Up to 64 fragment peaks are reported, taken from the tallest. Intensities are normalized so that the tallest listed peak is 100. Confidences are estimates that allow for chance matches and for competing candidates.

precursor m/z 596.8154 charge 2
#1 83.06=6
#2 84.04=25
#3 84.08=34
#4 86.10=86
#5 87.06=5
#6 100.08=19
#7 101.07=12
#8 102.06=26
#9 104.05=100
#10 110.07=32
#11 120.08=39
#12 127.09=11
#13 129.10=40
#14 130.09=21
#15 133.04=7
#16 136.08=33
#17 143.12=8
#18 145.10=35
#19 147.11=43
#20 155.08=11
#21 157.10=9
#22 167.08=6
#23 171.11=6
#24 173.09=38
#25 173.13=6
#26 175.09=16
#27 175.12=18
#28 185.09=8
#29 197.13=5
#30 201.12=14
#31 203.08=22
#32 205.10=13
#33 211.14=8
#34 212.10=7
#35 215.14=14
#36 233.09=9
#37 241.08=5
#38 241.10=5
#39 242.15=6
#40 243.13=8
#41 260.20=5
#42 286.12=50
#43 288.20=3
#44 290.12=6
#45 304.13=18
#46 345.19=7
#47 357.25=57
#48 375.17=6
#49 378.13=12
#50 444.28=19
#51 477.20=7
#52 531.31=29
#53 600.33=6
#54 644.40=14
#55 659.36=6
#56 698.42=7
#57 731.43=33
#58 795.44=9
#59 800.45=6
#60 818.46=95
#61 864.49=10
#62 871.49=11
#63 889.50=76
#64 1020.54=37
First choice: ATMASSLSSPLK
Match probability: 99%
Modifications: none
Chemical formula: C50H89N13O18S
Calculated mass: 1191.6169 Da
Explained intensity: 73%
Backbone bonds with an ion: 10 of 11
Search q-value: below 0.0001
Protein match: 480-kDa ankyrinG (Ank3, W6PPR4)
Taxon: Mus musculus
Observed mass: 1191.616 Da
Residues the ladder does not order: A1-T2
Matched peaks: {"K-NH3 immonium": 84.08, "L/I immonium": 86.10, "M immonium": 104.05, "y1-H2O": 129.10, "y1-NH3": 130.09, "a2": 145.10, "y1": 147.11, "b2-H2O": 155.08, "int(SP-CO)": 157.10, "int(SP-H2O)": 167.08, "b2": 173.09, "int(SL-CO)": 173.13, "int(MA-CO)": 175.09, "int(SP)": 185.09, "int(SL)": 201.12, "int(MA)": 203.08, "int(TM-CO)": 205.10, "int(PL)": 211.14, "int(TM)": 233.09, "y2": 260.20, "b3-H2O": 286.12, "int(MAS)": 290.12, "b3": 304.13, "y3": 357.25, "b4": 375.17, "y4": 444.28, "y5": 531.31, "y6": 644.40, "y7": 731.43, "y8-H2O": 800.45, "y8": 818.46, "y9-H2O": 871.49, "y9": 889.50, "y10": 1020.54}

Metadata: The sample was obtained from Mus musculus. Experimental condition: material: whole brain lysate immunoprecipitate; treatment: control IgG IP; extract: gel plug in-gel tryptic digest. Digestion of the proteins employed trypsin. Source instrument: Q Exactive Plus.